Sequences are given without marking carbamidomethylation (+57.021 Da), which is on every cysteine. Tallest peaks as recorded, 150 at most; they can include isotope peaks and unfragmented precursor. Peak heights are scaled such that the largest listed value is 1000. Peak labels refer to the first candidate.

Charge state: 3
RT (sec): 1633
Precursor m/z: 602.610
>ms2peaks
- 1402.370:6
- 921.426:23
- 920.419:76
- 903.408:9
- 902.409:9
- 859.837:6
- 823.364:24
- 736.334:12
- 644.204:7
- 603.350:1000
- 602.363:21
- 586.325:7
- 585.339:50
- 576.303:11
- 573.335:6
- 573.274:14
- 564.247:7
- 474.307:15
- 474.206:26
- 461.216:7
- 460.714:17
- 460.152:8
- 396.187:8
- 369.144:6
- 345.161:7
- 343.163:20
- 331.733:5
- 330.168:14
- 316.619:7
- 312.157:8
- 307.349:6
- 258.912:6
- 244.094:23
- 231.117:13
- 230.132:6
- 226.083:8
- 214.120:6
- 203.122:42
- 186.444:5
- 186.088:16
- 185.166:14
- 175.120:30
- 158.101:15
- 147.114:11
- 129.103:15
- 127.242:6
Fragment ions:
y1 +K: 147.114
y5: 576.303
y6 +C: 736.334
y7 +S: 823.364
y8 +P: 920.419
y8++: 460.714
b2 +MV: 231.117
b3 +N: 345.161
b4 +E: 474.206
b5 +V: 573.274
y1-H2O: 129.103
y8-H2O: 902.409
a2: 203.122
AN internal: 186.088
VN internal: 214.120
NE-H2O internal: 226.083
NE internal: 244.094
VNE internal: 343.163
PSCD internal: 460.152
y8++ iso1: 461.216
y8-H2O iso1: 903.408
y8 iso1: 921.426
Likeliest peptide: MVNEVANQPSCDNSIK [0.99]
Theoretical neutral mass: 1804.8084 Da; Share of listed intensity explained: 24%; Bond coverage: 9 of 15; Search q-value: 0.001; Neutral mass: 1804.808 Da; Order taken from the database: M1-V2, A6-Q8, D12-I15

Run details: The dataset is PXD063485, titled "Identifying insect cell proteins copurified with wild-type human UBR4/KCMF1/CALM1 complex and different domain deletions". The sample material stems from Trichoplusia ni. Recorded for this sample: strain: High Five cells; material: purified recombinant human UBR4/KCMF1/CALM1 complex with copurified insect proteins; extract: HisTrap affinity and size-exclusion purification. Proteins were digested with trypsin. The spectra come from Orbitrap Exploris 480, and fragmentation was by HCD.